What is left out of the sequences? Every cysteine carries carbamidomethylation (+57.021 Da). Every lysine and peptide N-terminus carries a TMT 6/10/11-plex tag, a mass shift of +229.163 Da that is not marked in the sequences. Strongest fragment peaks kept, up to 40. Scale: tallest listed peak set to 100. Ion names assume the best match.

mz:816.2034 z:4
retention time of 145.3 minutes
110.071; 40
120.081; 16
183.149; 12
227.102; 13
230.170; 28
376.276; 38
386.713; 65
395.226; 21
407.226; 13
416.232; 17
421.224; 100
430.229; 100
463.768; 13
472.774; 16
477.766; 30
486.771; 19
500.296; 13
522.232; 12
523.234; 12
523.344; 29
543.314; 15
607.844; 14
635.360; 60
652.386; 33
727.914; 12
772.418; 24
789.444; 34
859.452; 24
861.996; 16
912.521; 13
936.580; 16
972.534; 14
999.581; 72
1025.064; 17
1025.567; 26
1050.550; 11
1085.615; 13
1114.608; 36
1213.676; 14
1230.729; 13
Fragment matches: 376.28 y1+; 523.34 y2+; 652.39 y3+; 789.44 y4+; 395.23 y4++; 999.58 y6+; 500.30 y6++; 1114.61 y7+; 727.91 y10++; 1025.06 y16++; 635.36 b3+; 772.42 b4+; 386.71 b4++; 859.45 b5+; 430.23 b5++; 972.53 b6+; 486.77 b6++; 1085.62 b7+; 543.31 b7++; 1213.68 b8+; 421.22 b5-H2O++; 477.77 b6-H2O++; 227.10 int. PE; 110.07 imm H; 120.08 imm F; 230.17 tag ion; 1025.57 y16++ M+1
Top candidate: YIEHSILQPETGPLNLIDPIHEFK (prob. 99%)
PTMs: only the fixed ones; Error: -0.2 ppm; Share of listed intensity explained: 84%; Backbone bonds with an ion: 13 of 23; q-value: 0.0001; Taxon: Felis catus; Residues whose order the peaks leave open: Y1-E3, P9-L14, N15-I17, P19-I20

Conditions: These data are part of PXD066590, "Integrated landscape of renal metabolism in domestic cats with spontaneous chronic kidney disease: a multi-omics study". Biological source: Felis catus. Recorded for this sample: material: kidney medulla. Peptides were produced with trypsin as the protease. Instrument | Orbitrap Fusion Lumos.